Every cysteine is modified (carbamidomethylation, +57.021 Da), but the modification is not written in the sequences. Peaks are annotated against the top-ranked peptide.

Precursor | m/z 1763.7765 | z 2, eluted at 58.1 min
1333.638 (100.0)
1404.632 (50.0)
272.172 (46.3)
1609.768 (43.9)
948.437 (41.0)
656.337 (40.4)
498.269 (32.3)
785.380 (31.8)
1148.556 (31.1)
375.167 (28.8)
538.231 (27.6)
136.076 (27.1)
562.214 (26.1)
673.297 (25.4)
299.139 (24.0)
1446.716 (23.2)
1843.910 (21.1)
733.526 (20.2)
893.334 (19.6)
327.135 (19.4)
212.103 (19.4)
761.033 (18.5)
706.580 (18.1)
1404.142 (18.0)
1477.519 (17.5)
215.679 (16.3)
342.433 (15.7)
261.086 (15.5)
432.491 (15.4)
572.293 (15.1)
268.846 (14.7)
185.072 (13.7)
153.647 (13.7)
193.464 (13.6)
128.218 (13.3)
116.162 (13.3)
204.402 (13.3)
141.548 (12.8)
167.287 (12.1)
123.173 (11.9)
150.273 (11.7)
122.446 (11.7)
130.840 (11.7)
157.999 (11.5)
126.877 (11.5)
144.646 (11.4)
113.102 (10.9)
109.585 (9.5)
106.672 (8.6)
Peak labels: 1333.64 y12, 1404.63 y25²⁺, 272.17 y2, 1609.77 y14, 948.44 y8, 656.34 y6, 498.27 y4, 785.38 y7, 1148.56 y10, 375.17 int. YPN, 538.23 b4-H2O, 136.08 imm. Y, 299.14 a2, 1446.72 y13, 1843.91 y16, 327.14 b2, 212.10 int. PN
Best match: YYQTYPNGDYAEM(+15.99)ASFYIGQSLYEGTPEPR, 0.90
Modified residues: oxidation on M13 | Chemical formula: C160H220N36O53S | Theoretical neutral mass: 3525.5347 Da | Mass error: +1.1 ppm | Bond coverage: 12 of 29 | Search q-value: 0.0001 | Neutral mass: 3525.538 Da | Order not shown by the fragments: Q3-Y5, P6-A14, S15-F16, G19-Q20, S21-L22, G25-T26, P27-E28, P29-R30

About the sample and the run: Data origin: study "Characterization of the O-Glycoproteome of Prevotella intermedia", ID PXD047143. The material is from Prevotella intermedia ATCC 25611 = DSM 20706. The digestion used trypsin. Instrument of acquisition: Orbitrap Fusion Lumos.